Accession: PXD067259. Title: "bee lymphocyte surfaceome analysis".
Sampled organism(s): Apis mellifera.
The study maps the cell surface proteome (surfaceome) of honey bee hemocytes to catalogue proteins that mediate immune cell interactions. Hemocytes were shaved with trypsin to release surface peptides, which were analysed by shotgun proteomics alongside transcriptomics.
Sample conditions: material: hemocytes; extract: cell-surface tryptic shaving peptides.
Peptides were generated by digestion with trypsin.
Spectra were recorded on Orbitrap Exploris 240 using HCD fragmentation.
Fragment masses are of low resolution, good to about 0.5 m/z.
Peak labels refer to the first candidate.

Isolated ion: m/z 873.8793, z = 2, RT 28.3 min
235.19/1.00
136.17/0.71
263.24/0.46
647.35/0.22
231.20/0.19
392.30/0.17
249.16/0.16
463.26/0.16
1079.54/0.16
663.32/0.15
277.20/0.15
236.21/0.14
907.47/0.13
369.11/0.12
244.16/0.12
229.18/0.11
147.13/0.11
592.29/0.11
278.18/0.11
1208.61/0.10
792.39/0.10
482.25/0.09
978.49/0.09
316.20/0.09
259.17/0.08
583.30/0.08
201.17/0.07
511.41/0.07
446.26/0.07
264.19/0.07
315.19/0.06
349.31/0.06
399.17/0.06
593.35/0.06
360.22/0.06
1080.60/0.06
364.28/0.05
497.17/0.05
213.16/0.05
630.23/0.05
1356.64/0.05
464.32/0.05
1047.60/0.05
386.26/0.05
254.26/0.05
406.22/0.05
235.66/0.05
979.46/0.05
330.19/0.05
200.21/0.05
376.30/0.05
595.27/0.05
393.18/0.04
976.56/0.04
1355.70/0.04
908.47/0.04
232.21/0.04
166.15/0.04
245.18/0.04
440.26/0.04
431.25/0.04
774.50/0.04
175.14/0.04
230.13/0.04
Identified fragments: y1 (147.13), a2 (235.19), b2 (263.24), y2 (278.18), y3 (349.31), a3 (364.28), b3 (392.30), b3 isotope (393.18), y4-NH3 (446.26), y4 (463.26), y4 isotope (464.32), a4 (511.41), y5 (592.29), y6 (663.32), y7-H2O (774.50), y7 (792.39), y8 (907.47), y8 isotope (908.47), y9 (978.49), y9 isotope (979.46), y10 (1079.54), y10 isotope (1080.60), y11 (1208.61), y12 (1355.70)
Possible identities:
1. YVEFETADEAENAMK, high
Formula: C75H111N17O29S
Precursor mass error: -0.8 ppm
Intensity explained: 49%
Cleavages seen: 13 of 14
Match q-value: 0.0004
Protein's organism: Apis mellifera
Order taken from the database: Y1-V2